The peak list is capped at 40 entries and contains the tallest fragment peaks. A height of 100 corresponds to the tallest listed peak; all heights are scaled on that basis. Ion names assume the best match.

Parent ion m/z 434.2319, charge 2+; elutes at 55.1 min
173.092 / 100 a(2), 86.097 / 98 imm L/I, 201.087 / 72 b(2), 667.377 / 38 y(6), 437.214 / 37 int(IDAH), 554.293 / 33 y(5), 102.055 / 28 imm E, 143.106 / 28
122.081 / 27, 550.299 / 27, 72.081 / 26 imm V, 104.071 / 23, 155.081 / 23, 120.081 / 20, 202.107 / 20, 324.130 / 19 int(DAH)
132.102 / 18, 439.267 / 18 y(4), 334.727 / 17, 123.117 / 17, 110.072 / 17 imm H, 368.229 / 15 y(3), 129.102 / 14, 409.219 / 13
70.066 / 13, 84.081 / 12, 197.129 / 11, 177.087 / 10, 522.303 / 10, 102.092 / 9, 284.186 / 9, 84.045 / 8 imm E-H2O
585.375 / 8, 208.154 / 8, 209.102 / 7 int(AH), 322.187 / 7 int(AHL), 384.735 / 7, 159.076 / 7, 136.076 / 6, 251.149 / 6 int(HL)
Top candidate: AEIDAHLV (very strong, 99%)
Modifications: none; Theoretical neutral mass: 866.4498 Da; Error: -0.6 ppm; Explained intensity: 60%; Neutral mass: 866.449 Da

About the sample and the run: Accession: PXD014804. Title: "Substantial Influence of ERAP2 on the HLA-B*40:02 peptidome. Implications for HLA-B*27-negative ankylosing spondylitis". This sample is of Homo sapiens origin. Sample details: strain: HMy2.C1R transfected with HLA-B*40:02; material: B lymphoblastoid cells; extract: HLA class I-bound peptides (W6/32 immunoaffinity, acid elution). The spectra come from peptides that were not subjected to protease digestion. Acquired on Q Exactive with HCD.